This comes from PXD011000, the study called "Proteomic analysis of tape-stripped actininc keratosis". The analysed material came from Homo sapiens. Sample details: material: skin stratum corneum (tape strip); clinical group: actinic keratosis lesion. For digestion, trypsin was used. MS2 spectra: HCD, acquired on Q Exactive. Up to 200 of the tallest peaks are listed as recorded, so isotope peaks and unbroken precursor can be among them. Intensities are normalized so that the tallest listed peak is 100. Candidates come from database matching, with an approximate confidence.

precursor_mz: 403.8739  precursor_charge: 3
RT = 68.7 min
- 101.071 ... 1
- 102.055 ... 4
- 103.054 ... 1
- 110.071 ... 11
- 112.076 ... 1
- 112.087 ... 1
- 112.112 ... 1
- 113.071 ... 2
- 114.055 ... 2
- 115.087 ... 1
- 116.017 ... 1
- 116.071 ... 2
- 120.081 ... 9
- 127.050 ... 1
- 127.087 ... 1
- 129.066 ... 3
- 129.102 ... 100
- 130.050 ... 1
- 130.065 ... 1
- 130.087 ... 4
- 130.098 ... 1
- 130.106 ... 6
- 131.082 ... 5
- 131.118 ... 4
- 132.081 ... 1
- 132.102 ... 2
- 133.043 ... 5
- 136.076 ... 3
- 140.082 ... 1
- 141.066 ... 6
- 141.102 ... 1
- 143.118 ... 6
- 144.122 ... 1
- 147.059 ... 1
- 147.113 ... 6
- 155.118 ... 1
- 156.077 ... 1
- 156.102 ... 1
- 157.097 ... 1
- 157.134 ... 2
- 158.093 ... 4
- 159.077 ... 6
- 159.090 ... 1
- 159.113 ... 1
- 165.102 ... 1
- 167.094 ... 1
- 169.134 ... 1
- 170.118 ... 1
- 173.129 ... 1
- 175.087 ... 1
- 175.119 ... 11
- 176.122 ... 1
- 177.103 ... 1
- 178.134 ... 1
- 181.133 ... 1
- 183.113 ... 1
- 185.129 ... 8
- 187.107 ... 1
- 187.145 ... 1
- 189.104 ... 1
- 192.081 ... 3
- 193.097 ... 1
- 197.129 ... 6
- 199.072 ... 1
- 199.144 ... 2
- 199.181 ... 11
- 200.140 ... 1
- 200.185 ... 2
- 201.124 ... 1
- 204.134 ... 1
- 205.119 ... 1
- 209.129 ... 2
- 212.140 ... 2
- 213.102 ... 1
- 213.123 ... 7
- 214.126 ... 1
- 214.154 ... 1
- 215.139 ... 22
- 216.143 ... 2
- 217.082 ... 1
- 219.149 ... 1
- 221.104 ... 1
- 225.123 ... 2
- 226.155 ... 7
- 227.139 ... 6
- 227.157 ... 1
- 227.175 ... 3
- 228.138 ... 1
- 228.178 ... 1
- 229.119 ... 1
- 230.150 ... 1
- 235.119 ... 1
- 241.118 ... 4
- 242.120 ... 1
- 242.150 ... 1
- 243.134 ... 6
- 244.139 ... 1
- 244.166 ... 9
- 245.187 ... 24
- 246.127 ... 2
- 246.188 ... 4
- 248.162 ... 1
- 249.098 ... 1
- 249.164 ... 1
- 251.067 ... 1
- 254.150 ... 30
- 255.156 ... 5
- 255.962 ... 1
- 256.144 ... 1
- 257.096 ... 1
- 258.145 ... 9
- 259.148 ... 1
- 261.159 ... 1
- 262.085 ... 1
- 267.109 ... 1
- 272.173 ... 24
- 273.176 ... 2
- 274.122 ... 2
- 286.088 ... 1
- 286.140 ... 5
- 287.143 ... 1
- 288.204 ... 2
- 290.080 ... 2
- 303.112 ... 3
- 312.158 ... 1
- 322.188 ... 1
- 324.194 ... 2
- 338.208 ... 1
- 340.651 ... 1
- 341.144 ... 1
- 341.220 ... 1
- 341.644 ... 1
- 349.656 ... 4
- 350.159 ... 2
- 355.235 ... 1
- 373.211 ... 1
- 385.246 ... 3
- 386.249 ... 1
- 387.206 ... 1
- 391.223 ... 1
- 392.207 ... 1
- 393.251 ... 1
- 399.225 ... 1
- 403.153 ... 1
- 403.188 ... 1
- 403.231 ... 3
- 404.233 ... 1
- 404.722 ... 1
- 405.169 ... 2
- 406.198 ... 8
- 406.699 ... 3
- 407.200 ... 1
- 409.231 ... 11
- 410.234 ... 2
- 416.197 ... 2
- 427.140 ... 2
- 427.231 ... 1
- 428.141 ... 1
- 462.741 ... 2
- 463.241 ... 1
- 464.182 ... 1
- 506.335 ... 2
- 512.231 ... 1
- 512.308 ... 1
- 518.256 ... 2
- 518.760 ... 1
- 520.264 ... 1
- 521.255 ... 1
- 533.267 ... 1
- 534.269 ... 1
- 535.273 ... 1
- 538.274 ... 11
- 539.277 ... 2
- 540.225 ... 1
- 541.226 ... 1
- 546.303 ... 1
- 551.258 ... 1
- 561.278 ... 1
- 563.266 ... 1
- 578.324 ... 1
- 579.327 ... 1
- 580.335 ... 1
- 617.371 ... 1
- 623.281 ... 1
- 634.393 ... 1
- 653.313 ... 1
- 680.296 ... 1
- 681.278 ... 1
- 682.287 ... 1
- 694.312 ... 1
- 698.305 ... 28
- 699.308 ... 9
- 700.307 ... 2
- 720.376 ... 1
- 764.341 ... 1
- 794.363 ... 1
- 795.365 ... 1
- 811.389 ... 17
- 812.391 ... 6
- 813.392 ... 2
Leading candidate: (cam)-VEILC(cam)EHPR (65%); VE(cam)ILC(cam)EHPR (5%); something unlisted (30%)
Precursor neutral mass: 1208.600 Da
Fragment ions for the first candidate: 102.055 = imm(E); 110.071 = imm(H); 112.087 = imm(R-NH3); 129.102 = a1; 133.043 = imm(C(cam)); 157.097 = b1; 158.093 = y1-NH3; 175.119 = y1; 176.122 = y1 M+1; 199.181 = IL-CO internal; 200.185 = IL-CO internal M+1; 205.119 = y3++; 215.139 = EI-CO internal; 216.143 = EI-CO internal M+1; 225.123 = EI-H2O internal; 227.175 = IL internal; 228.178 = IL internal M+1; 235.119 = HP internal; 243.134 = EI internal; 244.139 = EI internal M+1; 246.127 = LC(cam)-CO internal; 249.098 = EH-H2O internal; 258.145 = a2; 259.148 = a2 M+1; 262.085 = C(cam)E-CO internal; 267.109 = EH internal; 272.173 = y2; 273.176 = y2 M+1; 274.122 = LC(cam) internal; 286.140 = b2; 287.143 = b2 M+1; 290.080 = C(cam)E internal; 340.651 = y5-H2O++; 341.144 = y5-NH3++; 341.644 = y5-NH3++ M+1; 349.656 = y5++; 350.159 = y5++ M+1; 387.206 = ILC(cam) internal; 391.223 = y3-H2O; 392.207 = y3-NH3; 399.225 = b3; 406.198 = y6++; 406.699 = y6++ M+1; 407.200 = y6++ M+2; 409.231 = y3; 410.234 = y3 M+1; 427.140 = C(cam)EH internal; 428.141 = C(cam)EH internal M+1; 462.741 = y7++; 463.241 = y7++ M+1; 512.308 = b4; 518.256 = b8++; 518.760 = b8++ M+1; 520.264 = y4-H2O; 538.274 = y4; 539.277 = y4 M+1; 540.225 = LC(cam)EH internal; 541.226 = LC(cam)EH internal M+1; 680.296 = y5-H2O; 681.278 = y5-NH3; 682.287 = y5-NH3 M+1; 698.305 = y5; 699.308 = y5 M+1; 700.307 = y5 M+2; 794.363 = y6-NH3; 795.365 = y6-NH3 M+1; 811.389 = y6; 812.391 = y6 M+1; 813.392 = y6 M+2